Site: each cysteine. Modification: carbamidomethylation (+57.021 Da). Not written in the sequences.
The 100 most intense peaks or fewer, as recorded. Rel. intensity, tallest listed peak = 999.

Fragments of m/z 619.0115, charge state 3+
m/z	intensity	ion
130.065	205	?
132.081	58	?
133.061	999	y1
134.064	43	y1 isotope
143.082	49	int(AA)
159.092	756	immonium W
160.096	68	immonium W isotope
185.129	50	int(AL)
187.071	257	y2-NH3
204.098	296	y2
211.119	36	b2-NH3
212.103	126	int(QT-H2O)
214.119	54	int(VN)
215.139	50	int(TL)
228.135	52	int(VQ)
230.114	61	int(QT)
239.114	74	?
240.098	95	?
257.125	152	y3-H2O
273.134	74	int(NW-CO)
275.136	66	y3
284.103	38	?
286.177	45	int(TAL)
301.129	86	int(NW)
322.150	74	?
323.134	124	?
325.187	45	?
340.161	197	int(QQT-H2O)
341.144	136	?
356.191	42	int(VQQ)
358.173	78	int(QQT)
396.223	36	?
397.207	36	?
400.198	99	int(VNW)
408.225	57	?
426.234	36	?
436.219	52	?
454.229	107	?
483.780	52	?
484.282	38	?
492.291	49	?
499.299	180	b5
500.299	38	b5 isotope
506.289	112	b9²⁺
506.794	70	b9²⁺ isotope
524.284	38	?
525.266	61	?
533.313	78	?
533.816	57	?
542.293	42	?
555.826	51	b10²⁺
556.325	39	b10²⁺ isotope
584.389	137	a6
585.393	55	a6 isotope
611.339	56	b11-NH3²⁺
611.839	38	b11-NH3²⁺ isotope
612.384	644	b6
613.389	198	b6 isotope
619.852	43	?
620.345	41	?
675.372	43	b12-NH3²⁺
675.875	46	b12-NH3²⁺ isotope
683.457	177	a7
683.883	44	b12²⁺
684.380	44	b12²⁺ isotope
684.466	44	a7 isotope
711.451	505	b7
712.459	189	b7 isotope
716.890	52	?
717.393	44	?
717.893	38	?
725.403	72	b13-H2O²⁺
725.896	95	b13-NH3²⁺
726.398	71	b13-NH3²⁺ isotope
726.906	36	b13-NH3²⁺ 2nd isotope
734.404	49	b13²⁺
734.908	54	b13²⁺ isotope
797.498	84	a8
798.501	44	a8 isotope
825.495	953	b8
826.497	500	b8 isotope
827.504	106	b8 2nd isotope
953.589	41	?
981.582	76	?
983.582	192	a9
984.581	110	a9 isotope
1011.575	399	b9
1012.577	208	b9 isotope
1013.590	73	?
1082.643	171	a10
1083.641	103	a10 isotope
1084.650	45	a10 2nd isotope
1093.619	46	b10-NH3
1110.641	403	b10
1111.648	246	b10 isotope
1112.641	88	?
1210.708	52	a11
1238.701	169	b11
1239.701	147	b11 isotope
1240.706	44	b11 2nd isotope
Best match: ARVTALVNWVQQTLAAN
Assignment confidence: almost certain
Runners-up: none in contention
Chemical formula: C82H135N25O24 | Calculated monoisotopic mass: 1854.0112 Da | Precursor mass error: +0.8 ppm | Explained intensity: 84%

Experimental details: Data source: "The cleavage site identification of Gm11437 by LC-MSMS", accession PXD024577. The sample was sourced from Mus musculus. Recorded for this sample: strain: Sf9 cells; material: purified protein from culture medium (gel band); genotype: expression of mouse Gm11437-FLAG-His; extract: in-gel digestion. For digestion, chymotrypsin was used. Spectra were acquired on Q Exactive.